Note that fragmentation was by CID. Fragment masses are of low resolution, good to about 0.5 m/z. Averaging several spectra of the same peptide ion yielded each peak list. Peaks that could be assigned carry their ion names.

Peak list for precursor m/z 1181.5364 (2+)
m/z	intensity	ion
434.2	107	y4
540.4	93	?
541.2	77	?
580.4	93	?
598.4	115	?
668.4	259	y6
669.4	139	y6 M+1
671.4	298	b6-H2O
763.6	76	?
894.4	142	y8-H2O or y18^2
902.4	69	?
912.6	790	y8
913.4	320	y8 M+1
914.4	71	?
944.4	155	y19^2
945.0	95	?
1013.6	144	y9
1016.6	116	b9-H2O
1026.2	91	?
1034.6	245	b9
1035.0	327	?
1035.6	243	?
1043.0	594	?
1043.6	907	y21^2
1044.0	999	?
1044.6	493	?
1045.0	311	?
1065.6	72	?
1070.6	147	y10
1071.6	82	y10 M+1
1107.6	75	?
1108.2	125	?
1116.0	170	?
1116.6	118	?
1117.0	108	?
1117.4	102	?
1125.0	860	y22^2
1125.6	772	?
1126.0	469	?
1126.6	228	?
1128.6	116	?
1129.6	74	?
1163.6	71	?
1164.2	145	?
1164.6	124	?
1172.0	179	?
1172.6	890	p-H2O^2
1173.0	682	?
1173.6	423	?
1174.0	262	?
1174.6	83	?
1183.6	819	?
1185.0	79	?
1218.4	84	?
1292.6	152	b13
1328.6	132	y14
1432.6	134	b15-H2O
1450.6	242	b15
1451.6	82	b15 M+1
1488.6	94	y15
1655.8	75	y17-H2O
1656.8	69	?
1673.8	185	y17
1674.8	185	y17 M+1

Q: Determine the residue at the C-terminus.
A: Lysine, K.

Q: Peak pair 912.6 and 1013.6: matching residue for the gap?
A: It works out to 101.0, which fits threonine (T) (residue mass 101.0).

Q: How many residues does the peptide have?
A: Peptide length = 23 residues.

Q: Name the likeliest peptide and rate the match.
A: [+42.0106]-AYPTTLGQC[+57.0215]GSGGGTPFSFTGEK
How sure: 99%

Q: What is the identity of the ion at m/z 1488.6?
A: At m/z 1488.6 the ion is y15, which denotes the last 15 residues (CGSGGGTPFSFTGEK), charge 1+.

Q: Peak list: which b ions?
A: b9, b13 and b15.

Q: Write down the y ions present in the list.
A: y4, y6, y8, y9, y10, y14, y15, y17, y19, y21 and y22.